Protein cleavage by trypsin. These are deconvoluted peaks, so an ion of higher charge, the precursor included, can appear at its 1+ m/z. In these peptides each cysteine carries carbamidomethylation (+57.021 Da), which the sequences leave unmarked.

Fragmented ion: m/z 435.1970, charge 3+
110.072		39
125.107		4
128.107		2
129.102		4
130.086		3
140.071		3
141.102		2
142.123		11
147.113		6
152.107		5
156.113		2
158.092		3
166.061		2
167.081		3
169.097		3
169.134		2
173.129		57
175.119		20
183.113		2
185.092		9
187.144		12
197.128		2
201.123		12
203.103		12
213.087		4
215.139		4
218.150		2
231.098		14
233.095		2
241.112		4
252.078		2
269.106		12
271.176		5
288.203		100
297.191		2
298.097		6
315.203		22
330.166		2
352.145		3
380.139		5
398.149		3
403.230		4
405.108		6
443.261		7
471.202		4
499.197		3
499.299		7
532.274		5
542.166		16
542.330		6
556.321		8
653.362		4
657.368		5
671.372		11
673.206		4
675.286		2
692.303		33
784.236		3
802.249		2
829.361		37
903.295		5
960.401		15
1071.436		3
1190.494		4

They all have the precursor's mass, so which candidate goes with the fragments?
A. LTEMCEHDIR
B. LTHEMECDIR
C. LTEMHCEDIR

C: LTEMHCEDIR.

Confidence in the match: confident
Ion assignments: 110.072 -> immonium H, 158.092 -> y1-NH3, 175.119 -> y1, 187.144 -> a2, 197.128 -> b2-H2O, 203.103 -> internal TE-CO, 213.087 -> internal TE-H2O, 215.139 -> b2, 231.098 -> internal TE, 241.112 -> internal MH-CO, 269.106 -> internal MH, 271.176 -> y2-NH3, 288.203 -> y2, 298.097 -> internal HC, 380.139 -> internal EMH-H2O, 398.149 -> internal EMH, 403.230 -> y3, 405.108 -> internal CED, 499.197 -> internal TEMH, 532.274 -> y4, 542.166 -> internal HCED, 692.303 -> y5, 829.361 -> y6, 960.401 -> y7, 1071.436 -> y8-H2O, 1190.494 -> y9